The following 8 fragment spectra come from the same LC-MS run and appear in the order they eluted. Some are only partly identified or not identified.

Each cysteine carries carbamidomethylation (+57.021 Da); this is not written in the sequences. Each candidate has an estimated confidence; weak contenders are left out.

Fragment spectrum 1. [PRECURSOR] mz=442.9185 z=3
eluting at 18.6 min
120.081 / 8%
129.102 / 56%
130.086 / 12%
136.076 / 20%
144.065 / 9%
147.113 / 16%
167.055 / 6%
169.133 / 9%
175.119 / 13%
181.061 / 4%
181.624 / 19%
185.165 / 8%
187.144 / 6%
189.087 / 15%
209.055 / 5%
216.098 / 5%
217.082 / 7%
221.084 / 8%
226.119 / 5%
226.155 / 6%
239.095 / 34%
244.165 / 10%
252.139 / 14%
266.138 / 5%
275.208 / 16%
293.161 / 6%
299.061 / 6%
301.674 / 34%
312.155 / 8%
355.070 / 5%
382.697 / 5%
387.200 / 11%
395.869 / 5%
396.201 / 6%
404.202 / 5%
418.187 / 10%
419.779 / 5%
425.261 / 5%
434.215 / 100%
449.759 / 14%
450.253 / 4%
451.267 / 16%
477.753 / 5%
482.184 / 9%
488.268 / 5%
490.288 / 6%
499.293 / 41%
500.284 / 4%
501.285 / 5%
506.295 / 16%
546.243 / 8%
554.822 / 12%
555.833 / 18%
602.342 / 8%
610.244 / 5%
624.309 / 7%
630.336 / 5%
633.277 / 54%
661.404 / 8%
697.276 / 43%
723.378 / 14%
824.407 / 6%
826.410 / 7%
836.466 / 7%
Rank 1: DTIVGRPPTDKK
Certainty: very high, 99%
Intensity explained: 25%
Order not shown by the fragments: D1-T2, G5-P8, T9-D10
Interpreted peaks:
120.081 / 8% none
129.102 / 56% y1-H2O
130.086 / 12% y1-NH3
136.076 / 20% none
144.065 / 9% none
147.113 / 16% y1
167.055 / 6% none
169.133 / 9% none
175.119 / 13% none
181.061 / 4% none
181.624 / 19% none
185.165 / 8% none
187.144 / 6% none
189.087 / 15% a2
209.055 / 5% none
216.098 / 5% none
217.082 / 7% b2
221.084 / 8% none
226.119 / 5% none
226.155 / 6% none
239.095 / 34% none
244.165 / 10% none
252.139 / 14% none
266.138 / 5% none
275.208 / 16% y2
293.161 / 6% none
299.061 / 6% none
301.674 / 34% none
312.155 / 8% b3-H2O
355.070 / 5% none
382.697 / 5% none
387.200 / 11% none
395.869 / 5% none
396.201 / 6% none
404.202 / 5% none
418.187 / 10% none
419.779 / 5% none
425.261 / 5% none
434.215 / 100% none
449.759 / 14% y8++
450.253 / 4% none
451.267 / 16% none
477.753 / 5% none
482.184 / 9% none
488.268 / 5% none
490.288 / 6% y9-H2O++
499.293 / 41% y9++
500.284 / 4% none
501.285 / 5% none
506.295 / 16% none
546.243 / 8% none
554.822 / 12% none
555.833 / 18% y10++
602.342 / 8% none
610.244 / 5% none
624.309 / 7% none
630.336 / 5% none
633.277 / 54% none
661.404 / 8% none
697.276 / 43% none
723.378 / 14% none
824.407 / 6% none
826.410 / 7% none
836.466 / 7% b8

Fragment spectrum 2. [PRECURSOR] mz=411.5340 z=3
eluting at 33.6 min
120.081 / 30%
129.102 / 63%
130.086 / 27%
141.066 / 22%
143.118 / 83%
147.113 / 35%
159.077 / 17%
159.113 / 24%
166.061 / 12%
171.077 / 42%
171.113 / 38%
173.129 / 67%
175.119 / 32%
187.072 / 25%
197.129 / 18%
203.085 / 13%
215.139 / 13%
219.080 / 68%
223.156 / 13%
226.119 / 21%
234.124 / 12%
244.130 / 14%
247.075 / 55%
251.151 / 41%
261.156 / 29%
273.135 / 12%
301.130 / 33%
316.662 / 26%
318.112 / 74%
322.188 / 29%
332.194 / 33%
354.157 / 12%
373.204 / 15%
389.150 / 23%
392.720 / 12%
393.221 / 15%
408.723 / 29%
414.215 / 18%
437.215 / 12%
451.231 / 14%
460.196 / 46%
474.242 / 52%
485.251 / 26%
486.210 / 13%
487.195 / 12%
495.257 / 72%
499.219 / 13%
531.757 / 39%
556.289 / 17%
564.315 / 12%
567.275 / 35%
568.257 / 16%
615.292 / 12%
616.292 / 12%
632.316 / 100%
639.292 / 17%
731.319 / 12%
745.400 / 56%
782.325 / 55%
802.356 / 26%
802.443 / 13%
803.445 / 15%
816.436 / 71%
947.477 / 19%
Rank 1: SLLHGQCFDR
Certainty: high, 90%
Intensity explained: 13%
Order not shown by the fragments: S1-L3, G5-C7, F8-D9
Interpreted peaks:
120.081 / 30% immonium F
129.102 / 63% none
130.086 / 27% none
141.066 / 22% none
143.118 / 83% none
147.113 / 35% none
159.077 / 17% none
159.113 / 24% none
166.061 / 12% none
171.077 / 42% none
171.113 / 38% none
173.129 / 67% a2
175.119 / 32% y1
187.072 / 25% none
197.129 / 18% none
203.085 / 13% none
215.139 / 13% none
219.080 / 68% none
223.156 / 13% none
226.119 / 21% none
234.124 / 12% none
244.130 / 14% none
247.075 / 55% none
251.151 / 41% none
261.156 / 29% none
273.135 / 12% none
301.130 / 33% none
316.662 / 26% none
318.112 / 74% none
322.188 / 29% none
332.194 / 33% none
354.157 / 12% y5-H2O++
373.204 / 15% none
389.150 / 23% none
392.720 / 12% none
393.221 / 15% none
408.723 / 29% none
414.215 / 18% none
437.215 / 12% y3
451.231 / 14% none
460.196 / 46% y7++
474.242 / 52% none
485.251 / 26% none
486.210 / 13% none
487.195 / 12% none
495.257 / 72% none
499.219 / 13% none
531.757 / 39% none
556.289 / 17% none
564.315 / 12% none
567.275 / 35% none
568.257 / 16% none
615.292 / 12% none
616.292 / 12% none
632.316 / 100% none
639.292 / 17% none
731.319 / 12% none
745.400 / 56% none
782.325 / 55% y6
802.356 / 26% none
802.443 / 13% none
803.445 / 15% none
816.436 / 71% none
947.477 / 19% none
Probable co-eluting peptide: VADMALHYANK, charge 3, m/z 411.54; its peaks: y1 (147.11), b2 (171.11), y2 (261.16), y3 (332.19), y4 (495.26), y5 (632.32), y6 (745.40), y7 (816.44), y8 (947.48)

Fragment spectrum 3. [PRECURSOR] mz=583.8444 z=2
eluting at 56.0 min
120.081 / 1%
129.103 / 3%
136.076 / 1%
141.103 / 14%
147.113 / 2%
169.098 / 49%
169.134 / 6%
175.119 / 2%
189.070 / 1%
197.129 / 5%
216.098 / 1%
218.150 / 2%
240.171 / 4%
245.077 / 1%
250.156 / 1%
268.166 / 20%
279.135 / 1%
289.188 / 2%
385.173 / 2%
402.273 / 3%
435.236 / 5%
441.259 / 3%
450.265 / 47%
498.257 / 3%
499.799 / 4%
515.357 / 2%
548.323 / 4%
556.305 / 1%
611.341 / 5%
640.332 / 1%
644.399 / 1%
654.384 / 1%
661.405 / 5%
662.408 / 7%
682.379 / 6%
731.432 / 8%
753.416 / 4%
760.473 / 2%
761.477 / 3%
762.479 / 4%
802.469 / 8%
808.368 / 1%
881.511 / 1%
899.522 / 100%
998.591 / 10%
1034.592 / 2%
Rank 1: APVPASELLAAK
Certainty: very high, 99%
Intensity explained: 86%
Order not shown by the fragments: none
Interpreted peaks:
120.081 / 1% none
129.103 / 3% y1-H2O
136.076 / 1% none
141.103 / 14% a2
147.113 / 2% y1
169.098 / 49% b2
169.134 / 6% int PV-CO
175.119 / 2% none
189.070 / 1% none
197.129 / 5% int PV
216.098 / 1% none
218.150 / 2% y2
240.171 / 4% a3
245.077 / 1% none
250.156 / 1% b3-H2O
268.166 / 20% b3
279.135 / 1% none
289.188 / 2% y3
385.173 / 2% int PASE
402.273 / 3% y4
435.236 / 5% none
441.259 / 3% y9-H2O++
450.265 / 47% y9++
498.257 / 3% int PASEL
499.799 / 4% y10++
515.357 / 2% y5
548.323 / 4% y11++
556.305 / 1% none
611.341 / 5% int PASELL
640.332 / 1% none
644.399 / 1% y6
654.384 / 1% none
661.405 / 5% none
662.408 / 7% none
682.379 / 6% none
731.432 / 8% y7
753.416 / 4% none
760.473 / 2% none
761.477 / 3% none
762.479 / 4% none
802.469 / 8% y8
808.368 / 1% none
881.511 / 1% y9-H2O
899.522 / 100% y9
998.591 / 10% y10
1034.592 / 2% none

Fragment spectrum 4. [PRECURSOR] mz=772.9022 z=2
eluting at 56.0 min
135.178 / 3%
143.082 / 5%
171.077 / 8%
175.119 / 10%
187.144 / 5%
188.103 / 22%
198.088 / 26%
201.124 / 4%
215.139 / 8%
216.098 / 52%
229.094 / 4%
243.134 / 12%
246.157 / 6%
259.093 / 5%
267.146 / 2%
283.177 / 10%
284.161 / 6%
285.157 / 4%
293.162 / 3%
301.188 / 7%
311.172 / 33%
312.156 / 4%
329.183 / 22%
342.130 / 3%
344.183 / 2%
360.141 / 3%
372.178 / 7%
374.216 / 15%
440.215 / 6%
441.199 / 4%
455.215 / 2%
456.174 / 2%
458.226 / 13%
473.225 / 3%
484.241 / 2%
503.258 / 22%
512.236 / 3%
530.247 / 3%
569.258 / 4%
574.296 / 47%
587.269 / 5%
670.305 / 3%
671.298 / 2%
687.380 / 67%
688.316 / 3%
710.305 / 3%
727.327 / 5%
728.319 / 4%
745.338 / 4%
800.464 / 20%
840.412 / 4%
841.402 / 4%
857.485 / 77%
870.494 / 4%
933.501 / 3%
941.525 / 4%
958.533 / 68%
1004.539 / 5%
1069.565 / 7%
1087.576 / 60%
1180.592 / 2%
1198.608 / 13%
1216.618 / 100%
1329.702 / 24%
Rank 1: NTIEETGILAEQAR
Certainty: very high, 99%
Intensity explained: 90%
Order not shown by the fragments: N1-T2
Interpreted peaks:
135.178 / 3% none
143.082 / 5% none
171.077 / 8% none
175.119 / 10% y1
187.144 / 5% int TI-CO
188.103 / 22% a2
198.088 / 26% b2-H2O
201.124 / 4% none
215.139 / 8% int TI
216.098 / 52% b2
229.094 / 4% none
243.134 / 12% int IE
246.157 / 6% y2
259.093 / 5% int EE
267.146 / 2% none
283.177 / 10% none
284.161 / 6% none
285.157 / 4% none
293.162 / 3% none
301.188 / 7% a3
311.172 / 33% b3-H2O
312.156 / 4% b3-NH3
329.183 / 22% b3
342.130 / 3% int EET-H2O
344.183 / 2% int TIE
360.141 / 3% int EET
372.178 / 7% int IEE
374.216 / 15% y3
440.215 / 6% b4-H2O
441.199 / 4% b4-NH3
455.215 / 2% none
456.174 / 2% none
458.226 / 13% b4
473.225 / 3% int TIEE
484.241 / 2% none
503.258 / 22% y4
512.236 / 3% none
530.247 / 3% none
569.258 / 4% b5-H2O
574.296 / 47% y5
587.269 / 5% b5
670.305 / 3% b6-H2O
671.298 / 2% none
687.380 / 67% y6
688.316 / 3% b6
710.305 / 3% none
727.327 / 5% b7-H2O
728.319 / 4% none
745.338 / 4% b7
800.464 / 20% y7
840.412 / 4% b8-H2O
841.402 / 4% b8-NH3
857.485 / 77% y8
870.494 / 4% none
933.501 / 3% none
941.525 / 4% none
958.533 / 68% y9
1004.539 / 5% none
1069.565 / 7% y10-H2O
1087.576 / 60% y10
1180.592 / 2% none
1198.608 / 13% y11-H2O
1216.618 / 100% y11
1329.702 / 24% y12

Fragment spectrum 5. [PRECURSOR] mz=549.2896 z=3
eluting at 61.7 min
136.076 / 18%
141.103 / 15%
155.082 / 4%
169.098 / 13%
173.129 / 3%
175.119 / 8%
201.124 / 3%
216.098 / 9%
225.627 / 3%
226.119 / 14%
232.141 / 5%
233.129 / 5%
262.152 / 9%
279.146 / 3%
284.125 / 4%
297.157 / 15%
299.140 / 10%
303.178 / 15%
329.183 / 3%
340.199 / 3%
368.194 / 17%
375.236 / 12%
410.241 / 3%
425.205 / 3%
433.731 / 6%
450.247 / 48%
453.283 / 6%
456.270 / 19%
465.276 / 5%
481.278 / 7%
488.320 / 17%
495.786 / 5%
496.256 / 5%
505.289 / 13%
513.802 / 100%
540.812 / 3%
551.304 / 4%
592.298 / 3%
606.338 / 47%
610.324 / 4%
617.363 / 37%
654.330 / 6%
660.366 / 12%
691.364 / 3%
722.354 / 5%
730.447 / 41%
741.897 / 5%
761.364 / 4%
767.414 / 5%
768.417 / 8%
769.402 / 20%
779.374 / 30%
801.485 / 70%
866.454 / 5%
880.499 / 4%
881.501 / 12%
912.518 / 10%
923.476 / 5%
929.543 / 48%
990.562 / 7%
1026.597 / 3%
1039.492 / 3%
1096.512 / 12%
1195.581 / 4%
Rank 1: YYTVEPLKFDGSVK
Certainty: low, 60%
Interpreted peaks:
136.076 / 18% immonium Y
141.103 / 15% none
155.082 / 4% none
169.098 / 13% none
173.129 / 3% none
175.119 / 8% none
201.124 / 3% none
216.098 / 9% none
225.627 / 3% none
226.119 / 14% none
232.141 / 5% none
233.129 / 5% none
262.152 / 9% none
279.146 / 3% none
284.125 / 4% none
297.157 / 15% none
299.140 / 10% a2
303.178 / 15% none
329.183 / 3% none
340.199 / 3% none
368.194 / 17% none
375.236 / 12% none
410.241 / 3% none
425.205 / 3% none
433.731 / 6% none
450.247 / 48% none
453.283 / 6% none
456.270 / 19% none
465.276 / 5% none
481.278 / 7% none
488.320 / 17% none
495.786 / 5% y9++
496.256 / 5% none
505.289 / 13% none
513.802 / 100% none
540.812 / 3% none
551.304 / 4% y10-H2O++
592.298 / 3% none
606.338 / 47% none
610.324 / 4% none
617.363 / 37% none
654.330 / 6% none
660.366 / 12% y12++
691.364 / 3% none
722.354 / 5% none
730.447 / 41% none
741.897 / 5% y13++
761.364 / 4% none
767.414 / 5% none
768.417 / 8% none
769.402 / 20% none
779.374 / 30% none
801.485 / 70% none
866.454 / 5% none
880.499 / 4% none
881.501 / 12% none
912.518 / 10% none
923.476 / 5% none
929.543 / 48% none
990.562 / 7% y9
1026.597 / 3% none
1039.492 / 3% none
1096.512 / 12% none
1195.581 / 4% none
Probable co-eluting peptide: KFYGPEGPYGVFAGR, charge 3, m/z 548.95; its peaks: y1 (175.12), y2 (232.14), y3 (303.18), y4 (450.25), b4 (496.26), y6 (606.34), b6 (722.35), y7 (769.40), b7 (779.37), y8 (866.45), y9 (923.48), b9 (1039.49), b10 (1096.51), b11 (1195.58)

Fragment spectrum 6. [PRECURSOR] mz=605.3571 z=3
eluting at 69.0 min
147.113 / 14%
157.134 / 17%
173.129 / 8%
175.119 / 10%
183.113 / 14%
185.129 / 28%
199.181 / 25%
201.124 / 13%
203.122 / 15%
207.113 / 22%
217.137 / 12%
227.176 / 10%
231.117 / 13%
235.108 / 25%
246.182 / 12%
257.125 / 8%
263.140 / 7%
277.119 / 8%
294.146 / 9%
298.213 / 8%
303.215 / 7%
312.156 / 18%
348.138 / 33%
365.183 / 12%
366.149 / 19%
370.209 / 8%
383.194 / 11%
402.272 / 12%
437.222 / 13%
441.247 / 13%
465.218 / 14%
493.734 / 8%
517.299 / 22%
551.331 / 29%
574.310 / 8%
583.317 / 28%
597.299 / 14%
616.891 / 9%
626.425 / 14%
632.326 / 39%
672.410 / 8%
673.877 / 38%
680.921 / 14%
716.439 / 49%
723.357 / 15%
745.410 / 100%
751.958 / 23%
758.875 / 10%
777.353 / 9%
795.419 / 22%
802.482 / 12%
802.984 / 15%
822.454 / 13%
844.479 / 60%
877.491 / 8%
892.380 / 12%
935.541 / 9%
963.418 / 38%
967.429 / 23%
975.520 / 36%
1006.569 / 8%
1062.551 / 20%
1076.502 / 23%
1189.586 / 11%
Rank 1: [-17.0265]-QVTAAQLHLKDPVAIVK
Certainty: very high, 99%
Intensity explained: 20%
Order not shown by the fragments: Q1-V2, L7-D11, P12-I15
Interpreted peaks:
147.113 / 14% y1
157.134 / 17% none
173.129 / 8% none
175.119 / 10% none
183.113 / 14% a2
185.129 / 28% none
199.181 / 25% none
201.124 / 13% none
203.122 / 15% none
207.113 / 22% none
217.137 / 12% none
227.176 / 10% none
231.117 / 13% none
235.108 / 25% none
246.182 / 12% y2
257.125 / 8% none
263.140 / 7% none
277.119 / 8% none
294.146 / 9% b3-H2O
298.213 / 8% none
303.215 / 7% none
312.156 / 18% b3
348.138 / 33% none
365.183 / 12% b4-H2O
366.149 / 19% none
370.209 / 8% none
383.194 / 11% b4
402.272 / 12% none
437.222 / 13% none
441.247 / 13% none
465.218 / 14% none
493.734 / 8% none
517.299 / 22% none
551.331 / 29% none
574.310 / 8% none
583.317 / 28% none
597.299 / 14% none
616.891 / 9% y11++
626.425 / 14% y6
632.326 / 39% none
672.410 / 8% y12-NH3++
673.877 / 38% none
680.921 / 14% y12++
716.439 / 49% y13++
723.357 / 15% none
745.410 / 100% none
751.958 / 23% y14++
758.875 / 10% none
777.353 / 9% none
795.419 / 22% none
802.482 / 12% y15++
802.984 / 15% y15++ isotope
822.454 / 13% none
844.479 / 60% none
877.491 / 8% none
892.380 / 12% none
935.541 / 9% none
963.418 / 38% none
967.429 / 23% none
975.520 / 36% none
1006.569 / 8% none
1062.551 / 20% none
1076.502 / 23% none
1189.586 / 11% none
Probable co-eluting peptide: IALAGGAALIADYGHDGTK, charge 3, m/z 605.32; its peaks: b2 (185.13), b3 (298.21), y7 (777.35), y8 (892.38), y9 (963.42), y10 (1076.50), y11 (1189.59)

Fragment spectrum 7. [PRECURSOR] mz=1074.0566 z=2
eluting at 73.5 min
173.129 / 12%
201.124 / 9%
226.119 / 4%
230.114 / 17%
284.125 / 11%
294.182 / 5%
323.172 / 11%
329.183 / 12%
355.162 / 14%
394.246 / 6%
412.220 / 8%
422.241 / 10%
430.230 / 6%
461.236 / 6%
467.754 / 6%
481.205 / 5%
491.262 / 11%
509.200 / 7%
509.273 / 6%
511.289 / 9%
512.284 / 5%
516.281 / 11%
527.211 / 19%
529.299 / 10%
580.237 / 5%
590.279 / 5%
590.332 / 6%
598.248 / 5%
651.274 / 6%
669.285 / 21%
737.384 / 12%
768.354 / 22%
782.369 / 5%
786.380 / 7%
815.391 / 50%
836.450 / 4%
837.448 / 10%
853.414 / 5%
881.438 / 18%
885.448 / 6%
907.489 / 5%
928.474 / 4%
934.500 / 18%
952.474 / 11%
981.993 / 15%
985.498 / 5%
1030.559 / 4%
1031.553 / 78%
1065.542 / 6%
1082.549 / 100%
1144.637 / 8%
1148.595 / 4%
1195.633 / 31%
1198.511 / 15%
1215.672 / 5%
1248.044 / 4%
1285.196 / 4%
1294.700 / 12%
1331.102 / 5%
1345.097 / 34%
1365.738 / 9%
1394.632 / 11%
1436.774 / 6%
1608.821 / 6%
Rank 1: AIPGEAGDAAVLPGLPQEGQEK
Certainty: very high, 99%
Intensity explained: 42%
Order not shown by the fragments: A1-I2, P3-A6, G7-D8, P16-Q17, G19-K22
Interpreted peaks:
173.129 / 12% none
201.124 / 9% none
226.119 / 4% none
230.114 / 17% none
284.125 / 11% int PGE
294.182 / 5% none
323.172 / 11% none
329.183 / 12% none
355.162 / 14% int PQE
394.246 / 6% none
412.220 / 8% none
422.241 / 10% none
430.230 / 6% none
461.236 / 6% y4
467.754 / 6% none
481.205 / 5% none
491.262 / 11% none
509.200 / 7% none
509.273 / 6% none
511.289 / 9% none
512.284 / 5% none
516.281 / 11% none
527.211 / 19% int PGEAGD
529.299 / 10% none
580.237 / 5% none
590.279 / 5% y5
590.332 / 6% none
598.248 / 5% none
651.274 / 6% none
669.285 / 21% int PQEGQE
737.384 / 12% none
768.354 / 22% none
782.369 / 5% b9
786.380 / 7% none
815.391 / 50% y7
836.450 / 4% none
837.448 / 10% none
853.414 / 5% b10
881.438 / 18% none
885.448 / 6% none
907.489 / 5% none
928.474 / 4% y8
934.500 / 18% none
952.474 / 11% b11
981.993 / 15% y20++
985.498 / 5% y9
1030.559 / 4% none
1031.553 / 78% none
1065.542 / 6% none
1082.549 / 100% y10
1144.637 / 8% none
1148.595 / 4% none
1195.633 / 31% y11
1198.511 / 15% none
1215.672 / 5% none
1248.044 / 4% none
1285.196 / 4% none
1294.700 / 12% y12
1331.102 / 5% none
1345.097 / 34% none
1365.738 / 9% y13
1394.632 / 11% none
1436.774 / 6% y14
1608.821 / 6% y16

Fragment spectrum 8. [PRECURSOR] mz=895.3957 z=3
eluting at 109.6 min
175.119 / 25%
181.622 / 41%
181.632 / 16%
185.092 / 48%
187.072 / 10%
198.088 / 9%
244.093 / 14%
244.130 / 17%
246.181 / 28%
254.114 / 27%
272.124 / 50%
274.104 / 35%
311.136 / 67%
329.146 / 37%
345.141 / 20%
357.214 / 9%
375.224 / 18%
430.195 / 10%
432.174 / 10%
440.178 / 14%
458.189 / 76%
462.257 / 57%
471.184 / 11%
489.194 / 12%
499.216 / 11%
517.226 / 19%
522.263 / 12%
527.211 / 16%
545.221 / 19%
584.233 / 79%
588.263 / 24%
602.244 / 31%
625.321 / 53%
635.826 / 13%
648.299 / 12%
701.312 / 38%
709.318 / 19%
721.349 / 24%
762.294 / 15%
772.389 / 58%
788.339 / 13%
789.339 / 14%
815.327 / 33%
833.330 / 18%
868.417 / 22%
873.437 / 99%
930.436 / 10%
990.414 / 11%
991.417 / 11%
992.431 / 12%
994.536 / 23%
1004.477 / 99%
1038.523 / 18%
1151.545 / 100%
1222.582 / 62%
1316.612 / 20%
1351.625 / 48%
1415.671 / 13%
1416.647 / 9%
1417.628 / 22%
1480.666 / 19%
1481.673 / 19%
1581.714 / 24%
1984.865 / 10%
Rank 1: [+42.0106]-AASGESGVSGGGGSTEEAFMTFYSEVK
Certainty: very high, 99%
Intensity explained: 73%
Order not shown by the fragments: A1-A2, G10-S14, V26-K27
Interpreted peaks:
175.119 / 25% none
181.622 / 41% none
181.632 / 16% none
185.092 / 48% b2
187.072 / 10% int GE
198.088 / 9% none
244.093 / 14% none
244.130 / 17% a3
246.181 / 28% y2
254.114 / 27% b3-H2O
272.124 / 50% b3
274.104 / 35% int SGE
311.136 / 67% b4-H2O
329.146 / 37% b4
345.141 / 20% int ASGE
357.214 / 9% y3-H2O
375.224 / 18% y3
430.195 / 10% a5
432.174 / 10% none
440.178 / 14% b5-H2O
458.189 / 76% b5
462.257 / 57% y4
471.184 / 11% none
489.194 / 12% none
499.216 / 11% int TFYS
517.226 / 19% a6
522.263 / 12% none
527.211 / 16% b6-H2O
545.221 / 19% b6
584.233 / 79% b7-H2O
588.263 / 24% none
602.244 / 31% b7
625.321 / 53% y5
635.826 / 13% none
648.299 / 12% none
701.312 / 38% b8
709.318 / 19% none
721.349 / 24% none
762.294 / 15% none
772.389 / 58% y6
788.339 / 13% b9
789.339 / 14% none
815.327 / 33% none
833.330 / 18% none
868.417 / 22% none
873.437 / 99% y7
930.436 / 10% none
990.414 / 11% none
991.417 / 11% none
992.431 / 12% y19++
994.536 / 23% none
1004.477 / 99% y8
1038.523 / 18% none
1151.545 / 100% y9
1222.582 / 62% y10
1316.612 / 20% none
1351.625 / 48% y11
1415.671 / 13% none
1416.647 / 9% none
1417.628 / 22% none
1480.666 / 19% y12
1481.673 / 19% y12 isotope
1581.714 / 24% y13
1984.865 / 10% none
Probable co-eluting peptide: QAAETFPANIQVVYDGLFGTNTNSK, charge 3, m/z 895.78; its peaks: b6 (648.30), y7 (721.35), y8 (868.42), b9 (930.44), y10 (1038.52), y12 (1316.61)

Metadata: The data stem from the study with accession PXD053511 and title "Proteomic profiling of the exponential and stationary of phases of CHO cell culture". Organism of origin: Cricetulus griseus. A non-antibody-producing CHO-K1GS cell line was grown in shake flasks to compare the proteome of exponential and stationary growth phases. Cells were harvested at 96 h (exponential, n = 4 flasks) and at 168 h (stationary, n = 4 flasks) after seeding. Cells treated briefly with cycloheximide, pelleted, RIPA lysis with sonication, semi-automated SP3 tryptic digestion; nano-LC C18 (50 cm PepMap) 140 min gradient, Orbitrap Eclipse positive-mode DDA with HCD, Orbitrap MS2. Experimental condition: strain: CHO-K1GS (non-antibody producing); material: cell pellet; medium: CD FortiCHO with 4 mM L-glutamine; treatment: cycloheximide before harvest; dose: 100 µg/ml for 5 min; time: 96 h (exponential phase). Proteins were subjected to digestion with trypsin. Acquisition: HCD on Orbitrap Eclipse.